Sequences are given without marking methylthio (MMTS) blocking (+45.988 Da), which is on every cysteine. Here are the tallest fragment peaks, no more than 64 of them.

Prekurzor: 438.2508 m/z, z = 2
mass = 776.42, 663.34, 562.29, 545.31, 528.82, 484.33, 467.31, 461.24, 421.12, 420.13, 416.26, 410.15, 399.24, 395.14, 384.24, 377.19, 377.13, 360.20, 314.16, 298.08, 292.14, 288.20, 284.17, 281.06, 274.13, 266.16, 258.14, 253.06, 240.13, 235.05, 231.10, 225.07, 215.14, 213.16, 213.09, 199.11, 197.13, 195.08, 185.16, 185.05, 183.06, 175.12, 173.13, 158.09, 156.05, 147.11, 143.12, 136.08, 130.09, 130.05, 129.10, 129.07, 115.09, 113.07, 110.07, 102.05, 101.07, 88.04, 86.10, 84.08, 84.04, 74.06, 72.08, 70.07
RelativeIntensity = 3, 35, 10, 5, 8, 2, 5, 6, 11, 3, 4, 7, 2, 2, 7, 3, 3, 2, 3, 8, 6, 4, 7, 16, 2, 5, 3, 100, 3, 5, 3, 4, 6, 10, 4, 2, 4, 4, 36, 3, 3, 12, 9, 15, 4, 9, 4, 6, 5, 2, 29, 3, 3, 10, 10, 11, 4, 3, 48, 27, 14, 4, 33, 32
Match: VLTTTANR, probability 0.99
Modifications: none | Chemical formula: C36H66N12O13 | Precursor error: -0.2 ppm | Explained intensity: 33% | Protein match: Eisosome protein 1 (EIS1, Q05050) | Residues: 449-456 | Taxon: Saccharomyces cerevisiae | Neutral mass: 874.487 Da
Ion assignments: 175.12: y1+ | 360.20: y3+ | 461.24: y4+ | 562.29: y5+ | 663.34: y6+ | 776.42: y7+ | 213.16: b2+ | 158.09: y1-NH3+ | 185.16: a2+ | 72.08: immonium V | 74.06: immonium T | 86.10: immonium L/I

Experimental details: Taxon: Saccharomyces cerevisiae. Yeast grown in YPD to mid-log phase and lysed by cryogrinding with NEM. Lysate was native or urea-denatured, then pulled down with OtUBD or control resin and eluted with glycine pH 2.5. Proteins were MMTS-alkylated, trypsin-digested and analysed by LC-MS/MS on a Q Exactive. The sample: material: whole cell lysate, affinity pulldown eluate; medium: YPD; time: mid-exponential phase. The digestion used trypsin. Instrument: Q Exactive.